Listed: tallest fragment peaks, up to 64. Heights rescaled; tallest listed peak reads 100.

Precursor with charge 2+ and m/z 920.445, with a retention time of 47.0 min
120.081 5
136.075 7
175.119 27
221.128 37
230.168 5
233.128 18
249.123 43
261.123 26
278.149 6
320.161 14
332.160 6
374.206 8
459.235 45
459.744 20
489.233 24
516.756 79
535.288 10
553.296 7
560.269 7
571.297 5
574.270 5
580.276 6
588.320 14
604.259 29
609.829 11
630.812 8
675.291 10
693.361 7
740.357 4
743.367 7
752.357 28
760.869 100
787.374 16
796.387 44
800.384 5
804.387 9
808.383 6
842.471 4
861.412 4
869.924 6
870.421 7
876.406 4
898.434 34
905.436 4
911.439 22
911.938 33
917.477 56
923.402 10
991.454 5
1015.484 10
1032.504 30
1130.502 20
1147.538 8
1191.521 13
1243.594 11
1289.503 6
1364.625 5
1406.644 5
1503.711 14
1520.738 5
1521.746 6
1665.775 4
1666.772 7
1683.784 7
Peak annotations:
- 120.08: imm. F
- 136.08: imm. Y
- 175.12: y1
- 221.13: a2
- 233.13: internal PY-CO
- 249.12: b2
- 261.12: internal PY
- 320.16: b3
- 332.16: internal APY
- 374.21: internal PYI
- 489.23: internal PYID
- 516.76: y8^2+
- 571.30: y4-NH3
- 574.27: y9^2+
- 580.28: b5
- 588.32: y4
- 604.26: internal PYIDD
- 630.81: y10^2+
- 693.36: b6
- 752.36: y12-NH3^2+
- 760.87: y12^2+
- 787.37: y6-NH3
- 796.39: y13^2+
- 804.39: y6
- 808.38: b7
- 861.41: y14-NH3^2+
- 869.92: y14^2+
- 870.42: y14^2+ M+1
- 911.44: p-H2O^2+
- 911.94: p-NH3^2+
- 917.48: y7
- 1015.48: y8-NH3
- 1032.50: y8
- 1130.50: y9-NH3
- 1147.54: y9
- 1243.59: y10-NH3
- 1406.64: y11-NH3
- 1503.71: y12-NH3
- 1520.74: y12
- 1521.75: y12 M+1
- 1665.78: b14
- 1666.77: b14 M+1
Ranking: {"TFAPYIDDLSEEQRR": 0.99}
Formula: C80H122N22O28 | Calculated mass: 1838.8799 Da | Intensity explained: 78% | Bonds covered: 10 of 14

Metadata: Origin (species): Homo sapiens. The spectra were recorded with HCD fragmentation.